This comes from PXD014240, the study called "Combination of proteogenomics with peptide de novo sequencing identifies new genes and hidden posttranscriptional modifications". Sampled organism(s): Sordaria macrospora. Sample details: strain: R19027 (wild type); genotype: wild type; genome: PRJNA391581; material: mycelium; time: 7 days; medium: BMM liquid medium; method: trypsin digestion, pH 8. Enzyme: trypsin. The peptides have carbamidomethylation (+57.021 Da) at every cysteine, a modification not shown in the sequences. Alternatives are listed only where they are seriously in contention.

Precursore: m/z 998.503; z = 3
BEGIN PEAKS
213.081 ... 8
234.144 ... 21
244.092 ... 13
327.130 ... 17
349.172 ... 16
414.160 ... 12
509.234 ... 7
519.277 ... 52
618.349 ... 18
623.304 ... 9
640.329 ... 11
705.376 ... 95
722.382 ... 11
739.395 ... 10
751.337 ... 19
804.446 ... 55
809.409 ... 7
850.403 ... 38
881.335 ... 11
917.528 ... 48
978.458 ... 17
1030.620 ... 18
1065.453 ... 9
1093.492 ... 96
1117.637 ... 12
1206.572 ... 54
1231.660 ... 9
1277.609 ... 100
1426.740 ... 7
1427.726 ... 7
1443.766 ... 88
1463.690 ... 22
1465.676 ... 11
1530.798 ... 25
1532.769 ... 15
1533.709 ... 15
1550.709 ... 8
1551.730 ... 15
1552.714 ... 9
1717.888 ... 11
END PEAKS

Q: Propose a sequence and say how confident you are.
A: {"LVGHDNDVQDLAWSPDNSLLVSVGLDSK": "99%"}

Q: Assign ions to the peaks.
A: b12 = 1277.609, b10 = 1093.492, y7 = 705.376, y14 = 1443.766, y8 = 804.446, b11 = 1206.572, y5 = 519.277, y9 = 917.528, b8 = 850.403, y15 = 1530.798, b13 = 1463.690, y2 = 234.144, b7 = 751.337, y6 = 618.349, y10 = 1030.620, int. PDN = 327.130, b9 = 978.458, y3 = 349.172, int. QD = 244.092, y11 = 1117.637, int. SPDN = 414.160, int. PDNSLL = 640.329, y14++ = 722.382, b14 = 1550.709, y14-NH3 = 1426.740